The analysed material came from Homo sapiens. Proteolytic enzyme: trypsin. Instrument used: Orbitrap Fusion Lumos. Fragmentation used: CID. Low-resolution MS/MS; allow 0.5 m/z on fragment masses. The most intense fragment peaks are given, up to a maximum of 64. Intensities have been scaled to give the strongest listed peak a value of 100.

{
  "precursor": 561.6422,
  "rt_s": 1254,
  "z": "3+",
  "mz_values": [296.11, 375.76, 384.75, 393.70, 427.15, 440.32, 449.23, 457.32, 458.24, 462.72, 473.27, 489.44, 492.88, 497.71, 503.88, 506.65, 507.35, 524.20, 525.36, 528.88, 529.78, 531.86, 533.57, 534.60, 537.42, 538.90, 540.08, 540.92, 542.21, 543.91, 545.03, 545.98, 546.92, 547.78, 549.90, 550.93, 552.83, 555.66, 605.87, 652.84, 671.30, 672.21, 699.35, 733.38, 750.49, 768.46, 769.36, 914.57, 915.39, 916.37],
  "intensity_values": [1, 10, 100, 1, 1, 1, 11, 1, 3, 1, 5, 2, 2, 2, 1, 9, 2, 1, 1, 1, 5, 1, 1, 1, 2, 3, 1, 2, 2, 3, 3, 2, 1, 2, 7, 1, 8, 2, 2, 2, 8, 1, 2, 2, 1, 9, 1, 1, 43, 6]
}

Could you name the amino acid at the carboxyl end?
K, that is, lysine.

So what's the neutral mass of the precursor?
1681.905 Da, where the mass equals 3 times (m/z − 1.00728).

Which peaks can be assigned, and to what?
ion	m/z
y2 +PK[TMT6plex]	473.27
y5 +PPT	768.46
y8 2+ +NSE	549.90
b5	699.35
b7 +SE	915.39
b7 2+	458.24
b8 2+ +P	506.65
b10 2+ +PT	605.87
y5-H2O 2+	375.76
y5 2+ or b6-H2O 2+	384.75
y6 2+ or b7-H2O 2+	449.23
y4 or a5	671.30
y5 isotope	769.36
b7 isotope	916.37

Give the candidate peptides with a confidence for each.
[TMT6plex]-GNSPNSEPPTPK[TMT6plex] (prob. 99%)

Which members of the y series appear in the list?
y2, y5 and y8.